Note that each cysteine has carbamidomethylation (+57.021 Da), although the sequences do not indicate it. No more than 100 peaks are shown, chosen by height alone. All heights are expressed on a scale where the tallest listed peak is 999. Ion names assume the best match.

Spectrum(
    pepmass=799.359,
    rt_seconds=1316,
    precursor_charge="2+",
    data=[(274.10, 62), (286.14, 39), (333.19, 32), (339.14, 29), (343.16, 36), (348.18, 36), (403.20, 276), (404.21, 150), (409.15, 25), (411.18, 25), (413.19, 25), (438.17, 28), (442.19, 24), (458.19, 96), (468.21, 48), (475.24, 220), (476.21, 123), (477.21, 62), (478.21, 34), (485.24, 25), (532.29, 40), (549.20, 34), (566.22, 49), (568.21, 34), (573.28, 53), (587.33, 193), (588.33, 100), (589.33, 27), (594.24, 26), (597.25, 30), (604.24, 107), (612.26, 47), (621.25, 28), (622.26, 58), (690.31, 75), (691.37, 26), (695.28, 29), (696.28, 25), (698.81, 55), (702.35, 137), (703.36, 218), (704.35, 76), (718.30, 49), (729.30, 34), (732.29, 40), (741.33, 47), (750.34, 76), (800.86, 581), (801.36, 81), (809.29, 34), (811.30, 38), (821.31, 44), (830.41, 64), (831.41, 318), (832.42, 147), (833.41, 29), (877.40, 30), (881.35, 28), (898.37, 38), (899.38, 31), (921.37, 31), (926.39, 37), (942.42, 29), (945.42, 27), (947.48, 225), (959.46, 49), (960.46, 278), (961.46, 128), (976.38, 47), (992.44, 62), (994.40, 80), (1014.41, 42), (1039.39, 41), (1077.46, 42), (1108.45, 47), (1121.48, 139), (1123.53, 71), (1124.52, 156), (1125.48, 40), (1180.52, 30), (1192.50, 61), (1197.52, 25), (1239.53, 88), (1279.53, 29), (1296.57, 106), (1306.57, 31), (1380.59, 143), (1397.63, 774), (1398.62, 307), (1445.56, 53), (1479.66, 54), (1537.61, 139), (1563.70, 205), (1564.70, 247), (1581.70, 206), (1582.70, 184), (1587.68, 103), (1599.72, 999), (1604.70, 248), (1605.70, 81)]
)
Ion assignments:
403.20,y4
587.33,y6 +LA
702.35,y7 +D
830.41,y8 +Q
959.46,y9 +E
942.42,y9-NH3
286.14,b3-H2O
343.16,b4-H2O
458.19,b5-H2O
621.25,b6-H2O
404.21,y4 isotope
588.33,y6 isotope
589.33,y6 2nd isotope
ID: TTTGDYEQDLAGGNR (prob. 90%)
Mods: none; Calculated mass: 1596.7016 Da; Cleavages seen: 5 of 14; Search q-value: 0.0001; Protein match: Protein translocase subunit SecY (secY, A0A1M7D911); Protein's organism: Flavobacterium johnsoniae; Residues whose order the peaks leave open: T1-Y6, L10-A11, G12-R15

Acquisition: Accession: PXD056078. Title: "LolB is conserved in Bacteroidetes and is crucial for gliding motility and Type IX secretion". The sample derives from Flavobacterium johnsoniae. The digest was prepared with trypsin. Instrument | timsTOF Pro.